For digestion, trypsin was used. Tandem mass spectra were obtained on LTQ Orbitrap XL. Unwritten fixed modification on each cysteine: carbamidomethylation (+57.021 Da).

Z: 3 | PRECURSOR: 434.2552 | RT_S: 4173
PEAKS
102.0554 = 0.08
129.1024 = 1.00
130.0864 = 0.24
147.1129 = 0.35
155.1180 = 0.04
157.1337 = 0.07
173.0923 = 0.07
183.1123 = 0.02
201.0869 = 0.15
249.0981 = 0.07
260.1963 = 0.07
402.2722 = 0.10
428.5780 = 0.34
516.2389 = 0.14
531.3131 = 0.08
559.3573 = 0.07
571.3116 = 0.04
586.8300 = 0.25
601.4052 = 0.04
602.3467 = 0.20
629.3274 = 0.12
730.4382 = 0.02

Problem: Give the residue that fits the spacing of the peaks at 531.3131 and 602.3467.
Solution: The match is alanine (A): gap 71.0336, residue mass 71.0371.

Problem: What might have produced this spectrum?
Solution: KAELEKAEAALK - 0.99

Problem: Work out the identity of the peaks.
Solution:
mz,ion
102.0554,E immonium
129.1024,y1-18
130.0864,y1-17
147.1129,y1
173.0923,AE-28 internal
183.1123,b2-17
201.0869,AE internal
260.1963,y2
402.2722,y4
428.5780,parent-17^3+
531.3131,y5
571.3116,b5
586.8300,y11^2+
602.3467,y6
730.4382,y7

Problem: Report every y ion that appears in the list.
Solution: y1, y2, y4, y5, y6, y7 and y11.

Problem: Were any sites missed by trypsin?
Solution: Missed sites: 2, after K1 and K6.